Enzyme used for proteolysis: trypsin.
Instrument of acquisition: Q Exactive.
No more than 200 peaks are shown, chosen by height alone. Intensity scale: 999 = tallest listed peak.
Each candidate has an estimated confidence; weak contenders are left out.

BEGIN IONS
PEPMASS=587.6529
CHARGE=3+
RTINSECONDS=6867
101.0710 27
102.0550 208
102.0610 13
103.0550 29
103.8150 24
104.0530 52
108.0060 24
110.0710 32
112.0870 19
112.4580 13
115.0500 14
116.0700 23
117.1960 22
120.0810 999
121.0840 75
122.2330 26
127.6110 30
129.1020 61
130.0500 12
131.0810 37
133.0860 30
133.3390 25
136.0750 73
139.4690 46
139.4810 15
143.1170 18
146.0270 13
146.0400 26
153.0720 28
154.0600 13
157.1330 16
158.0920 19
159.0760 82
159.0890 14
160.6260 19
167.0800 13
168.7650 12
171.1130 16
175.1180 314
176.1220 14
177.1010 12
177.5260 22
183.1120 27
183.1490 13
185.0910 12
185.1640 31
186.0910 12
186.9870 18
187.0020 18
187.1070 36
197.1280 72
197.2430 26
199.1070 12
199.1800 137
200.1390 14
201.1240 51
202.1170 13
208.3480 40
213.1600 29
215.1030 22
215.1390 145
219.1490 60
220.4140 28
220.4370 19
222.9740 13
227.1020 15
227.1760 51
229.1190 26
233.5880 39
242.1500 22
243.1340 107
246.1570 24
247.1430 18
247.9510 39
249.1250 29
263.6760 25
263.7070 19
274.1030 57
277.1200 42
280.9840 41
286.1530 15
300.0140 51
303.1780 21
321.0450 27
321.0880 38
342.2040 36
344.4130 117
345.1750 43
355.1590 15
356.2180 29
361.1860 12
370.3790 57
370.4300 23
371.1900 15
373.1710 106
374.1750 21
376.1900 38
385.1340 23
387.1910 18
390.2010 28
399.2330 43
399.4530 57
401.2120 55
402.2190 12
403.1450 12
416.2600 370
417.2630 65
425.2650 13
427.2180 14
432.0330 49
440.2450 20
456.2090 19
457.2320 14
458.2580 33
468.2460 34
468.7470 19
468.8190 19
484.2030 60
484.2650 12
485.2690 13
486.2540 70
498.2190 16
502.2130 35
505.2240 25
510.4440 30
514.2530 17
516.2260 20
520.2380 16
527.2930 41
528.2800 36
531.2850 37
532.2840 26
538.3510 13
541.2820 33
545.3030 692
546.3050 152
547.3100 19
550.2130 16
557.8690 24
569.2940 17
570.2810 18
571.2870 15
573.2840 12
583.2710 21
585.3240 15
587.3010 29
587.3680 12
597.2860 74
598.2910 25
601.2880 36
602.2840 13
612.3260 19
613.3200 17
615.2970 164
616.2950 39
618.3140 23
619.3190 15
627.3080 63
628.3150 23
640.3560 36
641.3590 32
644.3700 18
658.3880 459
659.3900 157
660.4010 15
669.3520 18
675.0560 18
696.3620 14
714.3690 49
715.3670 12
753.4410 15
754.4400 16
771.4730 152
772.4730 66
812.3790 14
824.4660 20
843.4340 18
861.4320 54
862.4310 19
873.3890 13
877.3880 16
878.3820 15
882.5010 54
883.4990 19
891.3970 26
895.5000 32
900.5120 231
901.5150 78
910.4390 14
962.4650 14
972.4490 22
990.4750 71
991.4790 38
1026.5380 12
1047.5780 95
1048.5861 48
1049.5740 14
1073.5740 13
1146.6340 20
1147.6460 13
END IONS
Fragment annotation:
y1	175.1180
y2	303.1780
y3	416.2600
y4	545.3030
y5	658.3880
y6	771.4730
y7	900.5120
y8	1047.5780
b2	159.0760
b3	274.1030
b4	373.1710
b5	486.2540
b6	615.2970
b7	714.3690
b8	861.4320
b9	990.4750
y1-NH3	158.0920
y2-NH3	286.1530
y3-NH3	399.2330
y4-H2O	527.2930
y4-NH3	528.2800
y6-NH3	754.4400
y7-H2O	882.5010
b4-H2O	355.1590
b5-H2O	468.2460
b6-H2O	597.2860
a2	131.0810
a4	345.1750
a5	458.2580
a6	587.3010
int VI-CO	185.1640
int DV-CO	187.1070
int II-CO	199.1800
int EV-CO	201.1240
int VI	213.1600
int DV	215.1030
int IE-CO	215.1390
int VF-CO	219.1490
int II	227.1760
int EV	229.1190
int IQ	242.1500
int IE	243.1340
int VF	247.1430
int FE-CO	249.1250
int FE	277.1200
int VIE	342.2040
int EII	356.2180
int EIQ	371.1900
int FEI	390.2010
imm(Q)	101.0710
imm(E)	102.0550
imm(R-NH3)	112.0870
imm(F)	120.0810
imm(F) M+1	121.0840
y1 M+1	176.1220
b4 M+1	374.1750
y3 M+1	417.2630
y4 M+1	546.3050
y4 M+2	547.3100
b6-H2O M+1	598.2910
b6 M+1	616.2950
y5 M+1	659.3900
b7 M+1	715.3670
y6 M+1	772.4730
b8 M+1	862.4310
y7-H2O M+1	883.4990
y7 M+1	901.5150
b9 M+1	991.4790
y8 M+1	1048.5861
Peptide: TGDVIEVFEIIEIQR
Certainty: very high
PTMs: none; Theoretical neutral mass: 1759.9356 Da; Mass error: +0.7 ppm; Bonds covered: 13 of 14; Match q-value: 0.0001; Source protein: Translation initiation factor IF-2 (infB, P0A706); Location: 873-887; Neutral mass: 1759.937 Da; Order taken from the database: T1-G2